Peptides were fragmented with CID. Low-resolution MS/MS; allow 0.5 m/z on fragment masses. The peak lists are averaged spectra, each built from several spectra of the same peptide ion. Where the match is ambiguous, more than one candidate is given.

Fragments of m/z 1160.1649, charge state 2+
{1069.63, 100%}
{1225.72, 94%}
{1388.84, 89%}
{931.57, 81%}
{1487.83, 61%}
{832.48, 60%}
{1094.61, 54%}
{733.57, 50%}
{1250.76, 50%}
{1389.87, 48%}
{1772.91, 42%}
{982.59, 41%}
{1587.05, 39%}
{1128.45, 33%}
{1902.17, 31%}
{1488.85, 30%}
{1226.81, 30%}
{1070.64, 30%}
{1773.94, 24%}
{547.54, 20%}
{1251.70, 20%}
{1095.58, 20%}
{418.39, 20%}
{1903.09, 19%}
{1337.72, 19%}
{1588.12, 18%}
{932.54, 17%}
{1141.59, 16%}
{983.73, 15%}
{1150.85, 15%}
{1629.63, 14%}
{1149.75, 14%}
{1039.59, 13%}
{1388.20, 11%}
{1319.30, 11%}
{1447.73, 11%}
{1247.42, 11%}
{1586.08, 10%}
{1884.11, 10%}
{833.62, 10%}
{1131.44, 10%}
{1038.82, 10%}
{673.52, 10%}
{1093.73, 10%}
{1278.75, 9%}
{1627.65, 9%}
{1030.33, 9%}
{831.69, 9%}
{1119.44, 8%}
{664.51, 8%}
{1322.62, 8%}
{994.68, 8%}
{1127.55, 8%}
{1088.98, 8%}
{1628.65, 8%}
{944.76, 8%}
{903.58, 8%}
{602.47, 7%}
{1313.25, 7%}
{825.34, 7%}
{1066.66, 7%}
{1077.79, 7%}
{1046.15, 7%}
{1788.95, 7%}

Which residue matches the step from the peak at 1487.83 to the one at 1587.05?
The gap comes to 99.22. The residue that fits is valine (V), residue mass 99.07.

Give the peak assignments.
602.47 is y6, 673.52 is y7, 982.59 is y10, 1069.63 is y11, 1225.72 is y13, 1388.84 is y14, 1487.83 is y15, 1587.05 is y16, 1772.91 is y18, 547.54 is b2, 733.57 is b4, 832.48 is b5, 931.57 is b6, 1094.61 is b7, 1250.76 is b9, 1337.72 is b10, 1788.95 is b15, 903.58 is a6, 1066.66 is a7, 418.39 is b1 or y4, 1884.11 is b16-H2O or y19-H2O, 1902.17 is y19 or b16, 833.62 is b5 isotope, 932.54 is b6 isotope, 983.73 is y10 isotope, 1070.64 is y11 isotope, 1095.58 is b7 isotope, 1226.81 is y13 isotope, 1251.70 is b9 isotope, 1389.87 is y14 isotope, 1488.85 is y15 isotope, 1588.12 is y16 isotope, 1773.94 is y18 isotope

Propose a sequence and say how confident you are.
(itraq8)-LEGEVVYGVSPVLAALSVGR
Est. probability: 0.99

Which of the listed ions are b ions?
b2, b4, b5, b6, b7, b9, b10 and b15.

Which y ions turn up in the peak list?
y6, y7, y10, y11, y13, y14, y15, y16 and y18.

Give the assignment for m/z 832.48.
The m/z 832.48 peak is b5, meaning the first 5 residues (LEGEV), charge 1+.